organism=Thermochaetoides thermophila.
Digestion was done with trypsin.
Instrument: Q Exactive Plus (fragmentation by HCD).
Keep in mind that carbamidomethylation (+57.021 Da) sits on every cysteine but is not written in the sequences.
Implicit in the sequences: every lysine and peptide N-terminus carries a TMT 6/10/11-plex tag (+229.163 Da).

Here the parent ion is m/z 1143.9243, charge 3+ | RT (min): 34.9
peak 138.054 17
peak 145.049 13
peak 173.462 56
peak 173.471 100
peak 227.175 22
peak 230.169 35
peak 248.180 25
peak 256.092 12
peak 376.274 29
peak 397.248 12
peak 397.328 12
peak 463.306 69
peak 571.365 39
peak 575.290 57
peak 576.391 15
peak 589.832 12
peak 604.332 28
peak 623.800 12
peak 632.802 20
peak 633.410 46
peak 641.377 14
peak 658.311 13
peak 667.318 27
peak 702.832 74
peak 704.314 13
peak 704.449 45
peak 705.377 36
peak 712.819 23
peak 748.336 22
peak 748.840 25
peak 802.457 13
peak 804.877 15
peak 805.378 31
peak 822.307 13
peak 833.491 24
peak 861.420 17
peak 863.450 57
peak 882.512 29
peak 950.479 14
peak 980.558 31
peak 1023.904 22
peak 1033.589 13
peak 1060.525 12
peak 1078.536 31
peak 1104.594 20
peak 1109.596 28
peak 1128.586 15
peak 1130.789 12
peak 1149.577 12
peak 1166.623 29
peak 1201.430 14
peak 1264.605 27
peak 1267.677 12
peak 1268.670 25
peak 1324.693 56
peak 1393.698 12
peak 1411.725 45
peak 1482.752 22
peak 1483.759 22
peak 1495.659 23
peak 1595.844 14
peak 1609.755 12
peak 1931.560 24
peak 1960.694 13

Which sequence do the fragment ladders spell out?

Given a precursor m/z of 1143.9243 and a charge of 3+, the neutral mass equals 3428.751 Da.

Take water plus a proton (19.018) as the start and read the y series from the C-terminus:
y1 376.274: +357.256 = K(+229.16)
y2 463.306: +87.032 = S
y3 576.391: +113.085 = L/I
y4 633.410: +57.019 = G
y5 704.449: +71.039 = A
y6 833.491: +129.042 = E
y7 980.558: +147.067 = F
y8 1109.596: +129.038 = E
y9 1166.623: +57.027 = G
y10 1267.677: +101.054 = T
y11 1324.693: +57.016 = G
y12 1411.725: +87.032 = S
y13 1482.752: +71.027 = A
y14 1595.844: +113.092 = L/I
Whole peptide (MH+) minus the last y ion: 1833.91 = a stretch that the mass alone does not identify

In the b series, reading runs from the N-terminus and begins at a proton (1.007):
b? 604.332: +603.325 = a stretch that the mass alone does not identify
b? 705.377: +101.045 = T
b? 863.450: +158.073 = possibly A + S, or G + T
b? 950.479: +87.029 = S
b? 1078.536: +128.057 = Q
b? 1149.577: +71.041 = A
b? 1264.605: +115.028 = D
b? 1495.659: +231.054 = possibly A + C(+57.02)

Across the two ladders, b 1495.659 to the complement of y 1595.844: 339.26 = a stretch that the mass alone does not identify

Together the steps give [603.325]T[158.073]SQAD[231.054][339.26]LASGTGEFEAGLSK, with each open stretch written as its mass. I and L are not distinguished.

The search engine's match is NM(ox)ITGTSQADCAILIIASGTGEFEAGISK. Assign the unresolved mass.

603.325 = (tmt)-NM(ox)I (calculated 603.325)
158.073 = GT (calculated 158.069)
231.054 = C(cam)A (calculated 231.068)
339.26 = ILI (calculated 339.252)
Calculated mass 3428.757 Da; observed 3428.751 Da.

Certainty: very high
Peak annotations: y1 (376.274), y2 (463.306), y3 (576.391), y4 (633.410), y5 (704.449), y6 (833.491), y7 (980.558), y8 (1109.596), y9 (1166.623), y10 (1267.677), y11 (1324.693), y12 (1411.725), y13 (1482.752), y14 (1595.844), b3 (604.332), b4 (705.377), b6 (863.450), b7 (950.479), b8 (1078.536), b9 (1149.577), b10 (1264.605), b12 (1495.659), b4-CH4SO (641.377), b8-H2O (1060.525), internal-IL (227.175), cleaved tag (230.169), y13 isotope (1483.759)